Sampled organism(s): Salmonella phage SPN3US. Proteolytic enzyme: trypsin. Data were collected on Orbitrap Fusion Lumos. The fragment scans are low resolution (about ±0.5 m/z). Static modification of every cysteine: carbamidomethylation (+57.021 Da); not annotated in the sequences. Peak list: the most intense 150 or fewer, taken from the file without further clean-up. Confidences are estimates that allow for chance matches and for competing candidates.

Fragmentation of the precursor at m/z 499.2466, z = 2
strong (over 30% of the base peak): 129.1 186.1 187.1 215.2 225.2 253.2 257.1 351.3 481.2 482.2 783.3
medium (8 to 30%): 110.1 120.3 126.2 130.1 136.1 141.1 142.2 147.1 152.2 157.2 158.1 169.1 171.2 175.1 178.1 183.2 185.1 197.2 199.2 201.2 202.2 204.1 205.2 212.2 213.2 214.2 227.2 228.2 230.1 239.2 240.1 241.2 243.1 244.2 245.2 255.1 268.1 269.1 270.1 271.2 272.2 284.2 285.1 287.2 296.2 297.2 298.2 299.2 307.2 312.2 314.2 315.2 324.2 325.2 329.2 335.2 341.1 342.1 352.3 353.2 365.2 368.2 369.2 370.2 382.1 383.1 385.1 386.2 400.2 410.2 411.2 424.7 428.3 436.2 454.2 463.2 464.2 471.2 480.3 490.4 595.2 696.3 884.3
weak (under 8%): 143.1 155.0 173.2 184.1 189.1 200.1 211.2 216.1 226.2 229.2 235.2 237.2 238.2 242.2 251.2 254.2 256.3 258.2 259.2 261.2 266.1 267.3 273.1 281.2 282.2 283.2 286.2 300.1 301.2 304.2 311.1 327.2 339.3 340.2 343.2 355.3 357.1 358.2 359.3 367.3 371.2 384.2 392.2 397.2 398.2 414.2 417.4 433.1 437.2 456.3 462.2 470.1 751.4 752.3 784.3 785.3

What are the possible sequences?
- LTSTDEFGK (0.99)

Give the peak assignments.
y1: 147.1
y2: 204.1
y3: 351.3
y4: 480.3
y5: 595.2
y6: 696.3
y7: 783.3
y8: 884.3
b2: 215.2
y1-H2O: 129.1
y2-H2O: 186.1
y4-H2O: 462.2
y4-NH3: 463.2
b2-H2O: 197.2
b3-H2O: 284.2
precursor-H2O 2+: 490.4
y3 M+1: 352.3
y7 M+1: 784.3